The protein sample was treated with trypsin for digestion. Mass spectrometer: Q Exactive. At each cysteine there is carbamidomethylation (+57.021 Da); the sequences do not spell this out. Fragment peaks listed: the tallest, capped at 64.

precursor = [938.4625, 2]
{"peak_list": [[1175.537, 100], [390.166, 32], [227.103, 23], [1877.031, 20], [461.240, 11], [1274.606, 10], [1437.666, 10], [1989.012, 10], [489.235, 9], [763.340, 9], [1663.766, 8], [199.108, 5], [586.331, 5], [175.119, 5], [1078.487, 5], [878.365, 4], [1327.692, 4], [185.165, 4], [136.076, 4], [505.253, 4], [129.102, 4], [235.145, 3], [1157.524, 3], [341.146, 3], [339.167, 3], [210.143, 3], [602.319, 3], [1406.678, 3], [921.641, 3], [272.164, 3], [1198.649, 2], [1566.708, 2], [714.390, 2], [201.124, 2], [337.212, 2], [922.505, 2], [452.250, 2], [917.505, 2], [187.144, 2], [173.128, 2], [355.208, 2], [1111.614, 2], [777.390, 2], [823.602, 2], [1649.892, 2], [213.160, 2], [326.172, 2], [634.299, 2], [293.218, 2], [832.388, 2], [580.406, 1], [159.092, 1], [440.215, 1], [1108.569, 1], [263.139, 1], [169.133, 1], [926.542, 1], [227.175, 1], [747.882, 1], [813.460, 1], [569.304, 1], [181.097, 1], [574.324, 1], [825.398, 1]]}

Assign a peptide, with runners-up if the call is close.
IVPEYVPSLDEEGICR
Match confidence: confident

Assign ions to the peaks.
ion	m/z
y1	175.119
y4	505.253
y5	634.299
y6	763.340
y7	878.365
y9	1078.487
y10	1175.537
y11	1274.606
y12	1437.666
y13	1566.708
y14	1663.766
y14++	832.388
b2	213.160
b5	602.319
y10-H2O	1157.524
a2	185.165
a5	574.324
SL-CO internal	173.128
PE-CO internal	199.108
SL internal	201.124
PE internal	227.103
YV-CO internal	235.145
YV internal	263.139
VPE internal	326.172
PEY internal	390.166
VPEY internal	489.235
Y immonium	136.076

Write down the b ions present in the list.
b2 and b5.

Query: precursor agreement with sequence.
Calculated m/z 938.4615 implies an error of +1.1 ppm.

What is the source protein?
Coatomer subunit delta (LOC112286000, A0A7I4ELF0, Physcomitrium patens), residues 116 to 131.

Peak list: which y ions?
y1, y4, y5, y6, y7, y9, y10, y11, y12, y13 and y14.